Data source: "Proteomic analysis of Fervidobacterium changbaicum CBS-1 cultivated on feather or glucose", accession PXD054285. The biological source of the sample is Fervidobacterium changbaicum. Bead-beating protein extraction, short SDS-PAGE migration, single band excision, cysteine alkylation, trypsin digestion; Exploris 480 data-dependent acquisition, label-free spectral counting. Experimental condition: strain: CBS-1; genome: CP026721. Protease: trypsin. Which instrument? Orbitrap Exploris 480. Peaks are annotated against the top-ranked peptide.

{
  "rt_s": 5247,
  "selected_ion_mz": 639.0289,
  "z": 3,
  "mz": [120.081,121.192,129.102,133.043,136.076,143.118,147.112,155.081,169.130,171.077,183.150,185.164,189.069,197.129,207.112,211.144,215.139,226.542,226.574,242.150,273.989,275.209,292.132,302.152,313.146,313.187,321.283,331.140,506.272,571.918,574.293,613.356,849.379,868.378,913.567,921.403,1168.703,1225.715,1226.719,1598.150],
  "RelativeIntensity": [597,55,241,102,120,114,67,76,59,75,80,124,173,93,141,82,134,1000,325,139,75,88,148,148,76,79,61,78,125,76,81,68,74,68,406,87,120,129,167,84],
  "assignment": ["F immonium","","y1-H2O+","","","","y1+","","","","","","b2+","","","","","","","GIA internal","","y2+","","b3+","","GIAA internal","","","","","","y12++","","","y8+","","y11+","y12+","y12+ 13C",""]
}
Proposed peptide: MGIAAVFGPGTPISEIVKK
How sure: 0.90
Also possible: nothing close
Formula: C88H147N21O24S
Mass error: +0.0 ppm
Bond coverage: 7 of 18
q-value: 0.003
From protein: Methylmalonyl-CoA mutase (CBS1_05585, A0AAE5XBX7)
Residues: 105-123
Protein's organism: Fervidobacterium changbaicum
Order not fixed by the main ion series: M1-G2, A4-F7, P9-T11, P12-V17